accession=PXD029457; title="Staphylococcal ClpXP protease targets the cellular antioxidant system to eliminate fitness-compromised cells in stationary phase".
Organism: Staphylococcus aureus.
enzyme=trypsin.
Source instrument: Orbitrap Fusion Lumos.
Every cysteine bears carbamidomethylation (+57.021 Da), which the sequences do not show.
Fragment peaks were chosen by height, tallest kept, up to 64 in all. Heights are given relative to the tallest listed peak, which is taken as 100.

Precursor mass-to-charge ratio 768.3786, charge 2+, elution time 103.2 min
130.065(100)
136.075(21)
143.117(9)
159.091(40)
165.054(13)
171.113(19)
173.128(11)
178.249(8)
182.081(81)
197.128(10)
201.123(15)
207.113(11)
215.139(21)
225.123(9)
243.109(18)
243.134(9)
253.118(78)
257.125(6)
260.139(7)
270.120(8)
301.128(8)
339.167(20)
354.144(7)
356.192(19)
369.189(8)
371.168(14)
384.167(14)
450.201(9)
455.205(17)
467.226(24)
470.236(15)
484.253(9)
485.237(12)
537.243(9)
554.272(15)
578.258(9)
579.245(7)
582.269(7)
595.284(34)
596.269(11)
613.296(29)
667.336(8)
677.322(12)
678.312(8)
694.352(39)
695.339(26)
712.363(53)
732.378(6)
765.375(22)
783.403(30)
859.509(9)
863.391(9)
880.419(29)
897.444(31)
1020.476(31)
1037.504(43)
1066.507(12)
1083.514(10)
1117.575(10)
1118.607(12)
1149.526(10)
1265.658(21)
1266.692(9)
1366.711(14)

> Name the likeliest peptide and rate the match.
1. ELNQQVANWTVAY (prob. 99%)

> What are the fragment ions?
- y1, 182.081
- y2, 253.118
- b2, 243.134
- b4, 485.237
- b5, 613.296
- b6, 712.363
- b7, 783.403
- b8, 897.444
- b9, 1083.514
- b2-H2O, 225.123
- b3-H2O, 339.167
- b4-H2O, 467.226
- b5-H2O, 595.284
- b5-NH3, 596.269
- b6-H2O, 694.352
- b6-NH3, 695.339
- b8-NH3, 880.419
- b9-NH3, 1066.507
- a2, 215.139
- int VA-CO, 143.117
- int VA, 171.113
- int TV-CO, 173.128
- int TV, 201.123
- int NQ, 243.109
- int QQ, 257.125
- int NW, 301.128
- int LNQ, 356.192
- int NQQ, 371.168
- int NQQV, 470.236
- int LNQQ, 484.253
- Y immonium, 136.075
- W immonium, 159.091

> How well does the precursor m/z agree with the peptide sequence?
The error is +0.7 ppm, given a calculated m/z of 768.3781.

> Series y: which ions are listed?
y1 and y2.

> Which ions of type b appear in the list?
b2, b4, b5, b6, b7, b8 and b9.

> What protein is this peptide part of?
DNA starvation/stationary phase protection protein (dps, W8TUK8), residues 10 to 22; number of other genes with the same peptide: 1.